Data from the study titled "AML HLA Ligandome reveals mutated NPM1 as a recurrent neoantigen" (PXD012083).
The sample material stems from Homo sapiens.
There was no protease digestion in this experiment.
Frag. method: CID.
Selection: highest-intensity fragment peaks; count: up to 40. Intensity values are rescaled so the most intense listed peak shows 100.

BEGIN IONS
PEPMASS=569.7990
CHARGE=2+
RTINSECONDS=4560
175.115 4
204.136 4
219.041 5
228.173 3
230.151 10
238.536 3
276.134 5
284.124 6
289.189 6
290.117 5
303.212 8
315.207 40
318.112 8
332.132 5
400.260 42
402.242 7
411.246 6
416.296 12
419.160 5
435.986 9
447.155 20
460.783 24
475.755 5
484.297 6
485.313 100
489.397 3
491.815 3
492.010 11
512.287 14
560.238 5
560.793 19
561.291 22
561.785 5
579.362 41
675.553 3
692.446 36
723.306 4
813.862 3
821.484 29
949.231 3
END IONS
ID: DCVEIYIKR (99%)
Molecular formula: C50H83N13O15S; Calculated monoisotopic mass: 1137.5852 Da; Precursor mass error: -1.6 ppm; Intensity explained: 49%; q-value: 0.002; Observed mass: 1137.583 Da; Residues whose order the peaks leave open: K8-R9
Peak annotations:
219.041,b2
290.117,a3
303.212,y2
318.112,b3
402.242,y6-H2O++
411.246,y6++
416.296,y3
419.160,a4
447.155,b4
460.783,y7++
512.287,y8++
560.238,b5
560.793,precursor-H2O++
561.291,precursor-NH3++
579.362,y4
692.446,y5
723.306,b6
821.484,y6